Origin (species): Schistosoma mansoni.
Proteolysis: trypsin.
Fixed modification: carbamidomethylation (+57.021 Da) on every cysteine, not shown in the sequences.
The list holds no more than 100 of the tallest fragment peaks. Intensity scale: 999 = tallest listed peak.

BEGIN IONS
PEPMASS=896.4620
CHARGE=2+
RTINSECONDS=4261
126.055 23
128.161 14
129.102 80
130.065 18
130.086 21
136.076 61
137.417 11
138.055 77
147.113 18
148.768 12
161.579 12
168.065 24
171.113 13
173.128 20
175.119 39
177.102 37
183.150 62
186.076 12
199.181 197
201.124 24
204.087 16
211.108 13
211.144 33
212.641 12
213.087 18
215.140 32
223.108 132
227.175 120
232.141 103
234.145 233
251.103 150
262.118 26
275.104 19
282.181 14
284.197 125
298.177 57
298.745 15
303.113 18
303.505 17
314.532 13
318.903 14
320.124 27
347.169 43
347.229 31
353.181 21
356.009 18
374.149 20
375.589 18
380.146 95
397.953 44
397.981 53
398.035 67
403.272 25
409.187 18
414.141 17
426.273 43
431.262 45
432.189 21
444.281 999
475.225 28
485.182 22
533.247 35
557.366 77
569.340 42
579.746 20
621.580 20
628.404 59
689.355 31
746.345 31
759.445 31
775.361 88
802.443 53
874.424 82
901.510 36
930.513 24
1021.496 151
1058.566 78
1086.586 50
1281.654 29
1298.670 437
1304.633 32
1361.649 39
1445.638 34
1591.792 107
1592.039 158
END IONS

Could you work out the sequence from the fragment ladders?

The 2+ precursor at m/z 896.4620 corresponds to a neutral mass of 1790.909 Da.

The y ladder begins at 19.018 (water plus a proton) and is read from the C-terminus:
y1 147.113: +128.095 = K
y2 234.145: +87.032 = S
y3 347.229: +113.084 = L/I
y4 444.281: +97.052 = P
y5 557.366: +113.085 = L/I
y6 628.404: +71.038 = A
y7 759.445: +131.041 = M
y9 930.513: +171.068 = a gap that could be G + N
y(n) 1058.566: +128.053 = a gap that could be Q, or A + G
y(n) 1304.633: +246.067 = a gap that could be D + M
y(n) 1361.649: +57.016 = G
From the last y ion up to MH+: 430.27 = a gap, left open

b ions: N-terminus first, starting mass one proton (1.007):
b2 227.175: +226.168 = possibly L/I + L/I
b3 284.197: +57.022 = G
b4 431.262: +147.065 = F

Result: [226.168 Da]GFG[246.067 Da][128.053 Da][171.068 Da]MALPLSK, incomplete where a mass is shown. Leu and Ile weigh the same, so both are written L.

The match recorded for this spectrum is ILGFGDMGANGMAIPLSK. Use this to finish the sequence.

Gap 226.168 -> IL (226.168)
Gap 246.067 -> DM (246.067)
Gap 128.053 -> GA (128.059)
Gap 171.068 -> NG (171.064)
Whole peptide: calculated 1790.906 Da, measured 1790.909.

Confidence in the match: 99%
What each peak is:
* 129.102 = y1-H2O
* 130.086 = y1-NH3
* 147.113 = y1
* 171.113 = int(LG)
* 173.128 = int(LS-CO)
* 183.150 = int(IP-CO)
* 199.181 = a2
* 201.124 = int(LS)
* 211.144 = int(IP)
* 227.175 = b2
* 234.145 = y2
* 262.118 = int(GFG)
* 282.181 = int(AIP)
* 284.197 = b3
* 298.177 = int(PLS)
* 303.113 = int(NGM)
* 320.124 = int(FGD)
* 347.229 = y3
* 374.149 = int(MGAN)
* 403.272 = a4
* 426.273 = y4-H2O
* 431.262 = b4
* 444.281 = y4
* 557.366 = y5
* 628.404 = y6
* 746.345 = y15-NH3^2
* 759.445 = y7
* 930.513 = y9
* 1058.566 = y11
* 1304.633 = y13
* 1361.649 = y14